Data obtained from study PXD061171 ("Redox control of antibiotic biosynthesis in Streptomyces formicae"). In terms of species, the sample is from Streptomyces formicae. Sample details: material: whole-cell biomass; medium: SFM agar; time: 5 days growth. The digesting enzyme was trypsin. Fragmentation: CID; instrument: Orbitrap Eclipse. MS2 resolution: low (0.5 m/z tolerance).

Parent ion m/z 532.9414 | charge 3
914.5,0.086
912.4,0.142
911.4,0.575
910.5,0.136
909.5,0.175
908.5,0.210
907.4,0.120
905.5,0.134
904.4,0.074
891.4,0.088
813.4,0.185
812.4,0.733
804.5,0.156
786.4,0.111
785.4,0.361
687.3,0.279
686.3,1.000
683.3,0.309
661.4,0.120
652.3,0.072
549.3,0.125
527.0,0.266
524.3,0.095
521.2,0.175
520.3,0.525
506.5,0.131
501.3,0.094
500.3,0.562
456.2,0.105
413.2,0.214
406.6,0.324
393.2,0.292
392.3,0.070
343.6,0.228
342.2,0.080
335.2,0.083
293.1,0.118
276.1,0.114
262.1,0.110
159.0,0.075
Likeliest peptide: (tmtpro)-SQYEVWSHTR
Est. probability: 99%
Runners-up: none
PTMs: a TMTpro tag on the N-terminus
Error: +0.4 ppm
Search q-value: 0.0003
Protein match: UDP-glucose 4-epimerase (KY5_0767, A0A291Q2S5)
Taxon: Streptomyces formicae
Measured neutral mass: 1595.802 Da
Stretches of unproven order: T9-R10
Assigned peaks:
276.1: y2
413.2: y3
500.3: y4
686.3: y5
343.6: y5++
785.4: y6
393.2: y6++
914.5: y7
392.3: b1
520.3: b2
683.3: b3
342.2: b3++
812.4: b4
406.6: b4++
911.4: b5
456.2: b5++
549.3: b6++
661.4: b8++
652.3: b8-H2O++
527.0: parent-H2O+++
159.0: imm W
501.3: y4 M+1
521.2: b2 M+1
687.3: y5 M+1
786.4: y6 M+1
813.4: b4 M+1
912.4: b5 M+1